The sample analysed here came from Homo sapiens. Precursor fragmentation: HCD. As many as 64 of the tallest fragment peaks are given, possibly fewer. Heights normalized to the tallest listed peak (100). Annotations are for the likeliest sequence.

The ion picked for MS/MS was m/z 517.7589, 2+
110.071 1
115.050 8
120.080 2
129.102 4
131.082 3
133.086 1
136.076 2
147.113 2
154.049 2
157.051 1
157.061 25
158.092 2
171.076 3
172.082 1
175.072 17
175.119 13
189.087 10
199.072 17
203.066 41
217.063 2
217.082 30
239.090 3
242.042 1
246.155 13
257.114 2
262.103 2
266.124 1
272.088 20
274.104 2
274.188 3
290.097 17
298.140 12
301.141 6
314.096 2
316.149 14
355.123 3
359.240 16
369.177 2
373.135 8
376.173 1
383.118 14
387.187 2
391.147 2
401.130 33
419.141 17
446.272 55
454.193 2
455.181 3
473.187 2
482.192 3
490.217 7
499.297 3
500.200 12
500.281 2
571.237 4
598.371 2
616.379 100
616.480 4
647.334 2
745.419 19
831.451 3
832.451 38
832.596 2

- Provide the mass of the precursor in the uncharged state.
  First m/z − 1.00728, then × 2: 1033.503 Da.

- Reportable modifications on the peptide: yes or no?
  Nope.

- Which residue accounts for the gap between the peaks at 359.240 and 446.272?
  The two peaks differ by 87.032; this matches serine (S), residue mass 87.032.

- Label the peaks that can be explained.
  175.119 [y1], 246.155 [y2], 359.240 [y3], 446.272 [y4], 616.379 [y6], 745.419 [y7], 832.451 [y8], 203.066 [b2], 290.097 [b3], 419.141 [b4], 158.092 [y1-NH3], 499.297 [y5-H2O], 500.281 [y5-NH3], 598.371 [y6-H2O], 272.088 [b3-H2O], 401.130 [b4-H2O], 500.200 [b5-H2O], 571.237 [b6-H2O], 175.072 [a2], 262.103 [a3], 391.147 [a4], 189.087 [internal SE-CO], 199.072 [internal SE-H2O], 217.082 [internal SE], 298.140 [internal SEV-H2O], 316.149 [internal SEV], 387.187 [internal SEVA]

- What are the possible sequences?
  SDSEVASLAR (high)

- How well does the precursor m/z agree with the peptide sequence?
  By calculation the m/z is 517.7593, which means an error of -0.7 ppm.

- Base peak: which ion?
  m/z 616.379 corresponds to y6, i.e. the last 6 residues (VASLAR), charge 1+.